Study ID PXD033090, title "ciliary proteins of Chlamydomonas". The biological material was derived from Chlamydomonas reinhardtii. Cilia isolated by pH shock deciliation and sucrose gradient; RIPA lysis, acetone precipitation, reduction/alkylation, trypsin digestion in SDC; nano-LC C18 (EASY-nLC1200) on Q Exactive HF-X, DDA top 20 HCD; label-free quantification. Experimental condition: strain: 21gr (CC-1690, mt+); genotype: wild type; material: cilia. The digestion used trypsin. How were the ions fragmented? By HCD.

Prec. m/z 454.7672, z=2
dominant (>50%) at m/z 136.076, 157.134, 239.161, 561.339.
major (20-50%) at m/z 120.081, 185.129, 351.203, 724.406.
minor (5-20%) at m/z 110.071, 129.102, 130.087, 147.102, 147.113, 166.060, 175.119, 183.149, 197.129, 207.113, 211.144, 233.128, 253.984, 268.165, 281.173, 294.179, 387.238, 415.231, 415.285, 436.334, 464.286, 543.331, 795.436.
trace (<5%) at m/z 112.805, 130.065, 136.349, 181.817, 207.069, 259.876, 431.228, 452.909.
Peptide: LAYPLGFK
Confidence in the match: 99%
Modifications: none | Error: +3.4 ppm | Bonds covered: 7 of 7 | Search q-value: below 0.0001
Peaks accounted for: 147.113 y1+, 294.179 y2+, 351.203 y3+, 464.286 y4+, 561.339 y5+, 281.173 y5++, 724.406 y6+, 795.436 y7+, 185.129 b2+, 129.102 y1-H2O+, 130.087 y1-NH3+, 157.134 a2+, 183.149 int(PL-CO), 211.144 int(PL), 268.165 int(PLG), 415.231 int(PLGF), 431.228 int(YPLG), 120.081 imm F, 136.076 imm Y